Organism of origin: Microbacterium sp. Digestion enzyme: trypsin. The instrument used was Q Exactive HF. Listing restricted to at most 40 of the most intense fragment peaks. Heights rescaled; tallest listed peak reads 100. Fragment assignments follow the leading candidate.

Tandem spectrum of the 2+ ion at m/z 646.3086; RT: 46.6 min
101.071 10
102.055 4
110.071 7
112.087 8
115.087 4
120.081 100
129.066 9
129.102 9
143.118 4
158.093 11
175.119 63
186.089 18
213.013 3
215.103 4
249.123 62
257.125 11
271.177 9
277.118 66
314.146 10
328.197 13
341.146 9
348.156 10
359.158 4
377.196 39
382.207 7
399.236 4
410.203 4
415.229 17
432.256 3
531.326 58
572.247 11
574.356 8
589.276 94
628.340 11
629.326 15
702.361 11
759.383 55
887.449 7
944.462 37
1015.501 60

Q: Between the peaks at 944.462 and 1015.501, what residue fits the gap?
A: The gap equals 71.039 and corresponds to alanine (A), which has a residue mass of 71.037.

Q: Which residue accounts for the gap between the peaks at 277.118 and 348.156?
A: Peak-to-peak difference 71.038; matches alanine (A), residue mass 71.037.

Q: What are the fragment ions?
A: 101.071 = immonium Q, 102.055 = immonium E, 112.087 = immonium R-NH3, 120.081 = immonium F, 129.066 = int. AG, 158.093 = y1-NH3, 175.119 = y1, 186.089 = int. GQ, 249.123 = a2, 257.125 = int. AGQ, 277.118 = b2, 314.146 = int. AGQG, 348.156 = b3, 377.196 = y3, 572.247 = b6-H2O, 589.276 = y5, 702.361 = y6, 759.383 = y7, 887.449 = y8, 944.462 = y9, 1015.501 = y10

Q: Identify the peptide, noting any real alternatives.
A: {"FEAGQGIPDAMR": 0.99}